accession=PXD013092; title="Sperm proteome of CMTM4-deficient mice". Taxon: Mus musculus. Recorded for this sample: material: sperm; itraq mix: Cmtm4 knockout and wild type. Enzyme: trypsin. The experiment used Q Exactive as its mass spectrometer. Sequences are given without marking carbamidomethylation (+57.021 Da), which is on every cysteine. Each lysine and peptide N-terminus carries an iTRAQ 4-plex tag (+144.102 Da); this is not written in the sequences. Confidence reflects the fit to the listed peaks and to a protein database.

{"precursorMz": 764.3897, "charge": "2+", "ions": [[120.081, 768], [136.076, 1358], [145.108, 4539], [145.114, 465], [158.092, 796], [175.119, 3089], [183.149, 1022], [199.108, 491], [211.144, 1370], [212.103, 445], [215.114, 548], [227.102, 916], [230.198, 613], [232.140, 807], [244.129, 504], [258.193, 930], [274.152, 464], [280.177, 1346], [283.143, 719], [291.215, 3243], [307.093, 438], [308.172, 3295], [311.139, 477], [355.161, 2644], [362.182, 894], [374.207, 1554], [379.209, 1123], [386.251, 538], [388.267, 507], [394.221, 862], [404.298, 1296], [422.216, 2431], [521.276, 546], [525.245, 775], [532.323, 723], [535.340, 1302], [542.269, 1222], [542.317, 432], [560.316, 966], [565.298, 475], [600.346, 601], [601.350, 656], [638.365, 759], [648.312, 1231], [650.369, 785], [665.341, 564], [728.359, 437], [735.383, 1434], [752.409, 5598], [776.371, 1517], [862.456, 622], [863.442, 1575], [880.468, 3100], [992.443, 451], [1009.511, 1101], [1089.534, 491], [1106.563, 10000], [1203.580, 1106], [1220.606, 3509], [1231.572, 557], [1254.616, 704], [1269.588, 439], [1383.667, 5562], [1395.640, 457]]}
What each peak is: 175.12 [y1], 232.14 [y2], 379.21 [y3], 542.27 [y4], 752.41 [y6], 880.47 [y7], 1009.51 [y8], 1106.56 [y9], 1220.61 [y10], 308.17 [b1], 422.22 [b2], 648.31 [b4], 776.37 [b5], 158.09 [y1-NH3], 215.11 [y2-NH3], 362.18 [y3-NH3], 525.25 [y4-NH3], 735.38 [y6-NH3], 863.44 [y7-NH3], 1089.53 [y9-NH3], 1203.58 [y10-NH3], 280.18 [a1], 394.22 [a2], 183.15 [internal-PI-CO], 199.11 [internal-PE-CO], 211.14 [internal-PI], 212.10 [internal-NP], 227.10 [internal-PE], 283.14 [internal-YF-CO], 311.14 [internal-YF], 355.16 [internal-PEQ], 374.21 [internal-PIY], 521.28 [internal-PIYF], 565.30 [internal-PEQPI], 728.36 [internal-PEQPIY], 120.08 [Imm-F], 136.08 [Imm-Y], 145.11 [tag ion]
Suggested sequence: YNPEQPIYFGR
Confidence: almost certain
Lower-ranked matches: n/a
Modified residues: only the fixed ones; Elemental formula: C69[13C]3H102N17[15N]O19; Calculated mass: 1526.7640 Da; Matched intensity: 73%; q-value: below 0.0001; Protein match: Glycoprotein-N-acetylgalactosamine 3-beta-galactosyltransferase 1 (C1galt1, Q9JJ06); Location: 186-196